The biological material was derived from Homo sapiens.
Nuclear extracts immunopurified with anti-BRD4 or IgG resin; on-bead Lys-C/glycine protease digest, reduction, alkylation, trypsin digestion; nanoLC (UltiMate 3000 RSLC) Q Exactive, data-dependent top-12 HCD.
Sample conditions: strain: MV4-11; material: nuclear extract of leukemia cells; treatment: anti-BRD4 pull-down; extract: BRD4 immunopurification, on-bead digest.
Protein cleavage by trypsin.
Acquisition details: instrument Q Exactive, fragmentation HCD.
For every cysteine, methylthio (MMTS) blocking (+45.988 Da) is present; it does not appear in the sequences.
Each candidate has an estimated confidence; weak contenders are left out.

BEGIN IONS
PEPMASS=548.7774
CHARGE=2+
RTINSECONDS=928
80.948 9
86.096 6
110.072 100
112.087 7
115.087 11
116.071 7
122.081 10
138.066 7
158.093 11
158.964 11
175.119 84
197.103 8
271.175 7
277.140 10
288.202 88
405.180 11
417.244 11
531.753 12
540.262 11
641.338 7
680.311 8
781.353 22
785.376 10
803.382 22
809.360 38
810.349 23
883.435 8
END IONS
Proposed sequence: HREQEELR, 99%
Monoisotopic mass: 1095.5421 Da
Precursor mass error: -1.7 ppm
Intensity explained: 80%
Backbone bonds with an ion: 4 of 7
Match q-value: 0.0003
Protein match: Paraspeckle component 1 (PSPC1, Q8WXF1)
Location: 366-373
Ions assigned:
immonium L/I: 86.096
immonium H: 110.072
immonium R-NH3: 112.087
y1-NH3: 158.093
y1: 175.119
y2-NH3: 271.175
b2-NH3: 277.140
y2: 288.202
b6++: 405.180
y3: 417.244
p-NH3++: 540.262
b5: 680.311
a6: 781.353
y6-H2O: 785.376
y6: 803.382
b6: 809.360